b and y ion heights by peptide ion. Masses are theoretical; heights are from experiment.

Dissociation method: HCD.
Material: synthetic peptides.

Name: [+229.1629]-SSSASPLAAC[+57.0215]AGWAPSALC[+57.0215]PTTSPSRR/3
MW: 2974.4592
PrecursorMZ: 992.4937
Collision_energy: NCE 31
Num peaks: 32
175.119 56 y1
317.202 36 b1
331.220 13 y2
404.234 15 b2
451.246 40 y8++
491.266 12 b3
531.261 20 y9++
562.303 34 b4
587.803 13 y10++
623.322 22 y11++
649.335 87 b5
715.364 100 y13++
750.883 44 y14++
843.923 20 y15++
859.472 33 b7
872.433 23 y16++
907.952 20 y17++
930.509 62 b8
1001.547 71 b9
1023.486 20 y19++
1161.577 33 b10
1164.073 82 y22++
1207.589 60 y23++
1232.614 22 b11
1243.107 29 y24++
1286.623 57 y25++
1289.636 73 b12
1330.139 55 y26++
1401.181 65 b26++
1429.722 37 y13
1475.715 29 b13
1546.752 50 b14

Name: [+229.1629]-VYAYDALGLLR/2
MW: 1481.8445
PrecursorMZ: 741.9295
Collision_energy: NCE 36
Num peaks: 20
175.119 70 y1
288.203 6 y2
329.239 74 b1
401.287 4 y3
458.309 8 y4
492.302 27 b2
563.339 25 b3
571.393 7 y5
642.430 100 y6
726.402 11 b4
757.457 9 y7
841.429 61 b5
912.466 30 b6
920.520 13 y8
991.557 18 y9
1025.551 12 b7
1082.572 28 b8
1154.620 45 y10
1195.656 10 b9
1308.740 4 b10

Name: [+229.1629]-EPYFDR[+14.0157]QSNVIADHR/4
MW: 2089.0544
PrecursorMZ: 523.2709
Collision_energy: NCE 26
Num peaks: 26
156.593 2 y2++
175.119 3 y1
214.106 1 y3++
249.625 9 y4++
306.167 12 y5++
312.178 38 y2
355.701 3 y6++
359.213 4 b1
403.886 1 y10+++
427.205 11 y3
456.266 5 b2
491.252 1 y12+++
498.242 80 y4
520.268 1 y9++
526.274 2 b6++
590.303 4 b7++
611.326 29 y5
619.329 9 b3
633.819 9 b8++
662.839 2 y11++
690.841 94 b9++
710.394 2 y6
736.374 2 y12++
740.375 100 b10++
796.917 6 b11++
889.949 2 b13++

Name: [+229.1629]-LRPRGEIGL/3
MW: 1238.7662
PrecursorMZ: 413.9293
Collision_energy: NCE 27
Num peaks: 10
132.102 98 y1
189.123 100 y2
250.181 47 b2++
302.207 8 y3
343.254 9 b1
405.269 12 b5++
469.790 89 b6++
526.332 22 b7++
554.843 86 b8++
741.425 23 y7

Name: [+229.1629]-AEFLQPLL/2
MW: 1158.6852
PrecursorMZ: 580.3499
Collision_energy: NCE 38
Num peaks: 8
132.102 3 y1
245.186 14 y2
301.207 7 b1
342.239 32 y3
430.250 29 b2
577.318 100 b3
690.402 80 b4
818.461 92 b5

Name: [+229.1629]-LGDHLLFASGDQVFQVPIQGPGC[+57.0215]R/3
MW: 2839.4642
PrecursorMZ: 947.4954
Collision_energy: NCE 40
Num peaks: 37
175.119 11 y1
326.684 90 b4++
335.150 2 y2
343.254 13 b1
383.226 79 b5++
400.276 4 b2
439.768 56 b6++
489.224 13 y4
513.303 26 b7++
515.303 87 b3
546.245 24 y5
548.821 12 b8++
592.337 4 b9++
620.848 2 b10++
652.362 97 b4
674.304 12 y6
678.361 18 b11++
679.356 1 y12++
742.391 10 b12++
765.446 49 b5
787.388 6 y7
791.925 2 b13++
878.530 40 b6
884.441 100 y8
983.509 21 y9
1025.598 18 b7
1096.635 10 b8
1111.568 12 y10
1183.667 2 b9
1240.689 1 b10
1258.636 23 y11
1355.716 10 b11
1357.704 6 y12
1483.774 3 b12
1485.763 2 y13
1657.812 1 y15
1744.844 2 y16

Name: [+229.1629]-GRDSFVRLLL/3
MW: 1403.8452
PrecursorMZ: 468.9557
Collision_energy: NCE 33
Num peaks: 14
132.102 44 y1
222.150 20 b2++
245.186 15 y2
279.664 100 b3++
323.180 11 b4++
396.714 31 b5++
446.248 18 b6++
514.371 16 y4
558.320 64 b3
559.838 11 y9++
613.440 35 y5
760.508 20 y6
847.540 44 y7
962.567 5 y8

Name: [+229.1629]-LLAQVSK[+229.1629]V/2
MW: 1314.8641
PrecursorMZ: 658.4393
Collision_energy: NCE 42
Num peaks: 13
343.254 100 b1
456.338 62 b2
475.344 20 y2
527.375 46 b3
562.376 54 y3
599.900 7 b7++
655.434 59 b4
661.445 25 y4
754.502 23 b5
789.503 16 y5
841.534 10 b6
860.540 26 y6
973.624 19 y7

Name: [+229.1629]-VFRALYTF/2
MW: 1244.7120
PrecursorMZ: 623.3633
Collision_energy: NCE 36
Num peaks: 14
166.086 45 y1
267.134 59 y2
329.239 35 b1
352.226 20 b4++
408.768 27 b5++
430.197 6 y3
476.307 100 b2
490.300 45 b6++
540.824 35 b7++
632.408 8 b3
770.420 12 y6
816.529 18 b5
917.488 43 y7
979.593 20 b6

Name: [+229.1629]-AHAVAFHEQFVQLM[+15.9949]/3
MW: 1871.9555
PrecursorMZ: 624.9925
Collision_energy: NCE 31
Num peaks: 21
166.053 88 y1
255.155 3 b3++
279.137 51 y2
301.207 4 b1
304.690 3 b4++
340.208 5 b5++
407.196 2 y3
413.742 1 b6++
438.266 5 b2
482.272 15 b7++
509.303 7 b3
546.793 37 b8++
608.372 9 b4
610.822 100 b9++
679.409 10 b5
684.357 99 b10++
733.891 53 b11++
797.920 38 b12++
826.477 12 b6
854.462 3 b13++
963.536 3 b7

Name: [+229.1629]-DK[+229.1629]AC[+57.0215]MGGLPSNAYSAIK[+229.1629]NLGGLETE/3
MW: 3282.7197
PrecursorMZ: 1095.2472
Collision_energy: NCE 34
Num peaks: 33
148.060 6 y1
249.108 10 y2
345.197 13 b1
351.731 3 b2++
378.151 2 y3
467.265 11 b4++
532.785 6 b5++
561.296 17 b6++
589.807 100 b7++
646.349 94 b8++
694.875 5 b9++
702.455 6 b2
738.391 12 b10++
773.492 6 b3
795.413 33 b11++
830.931 34 b12++
912.463 10 b13++
933.523 3 b4
948.499 2 y16++
955.979 9 b14++
991.497 5 b15++
1064.563 8 b5
1121.585 7 b6
1178.606 27 b7
1189.663 14 y9
1283.690 7 b18++
1291.690 40 b8
1302.747 6 y10
1373.784 6 y11
1388.743 4 b9
1460.816 10 y12
1623.879 5 y13
1660.855 3 b12

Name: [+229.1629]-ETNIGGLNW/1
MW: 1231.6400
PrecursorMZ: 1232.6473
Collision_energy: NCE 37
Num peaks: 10
205.097 1 y1
319.140 3 y2
359.213 38 b1
460.260 31 b2
574.303 100 b3
687.387 24 b4
744.409 30 b5
801.430 43 b6
914.514 11 b7
1028.557 6 b8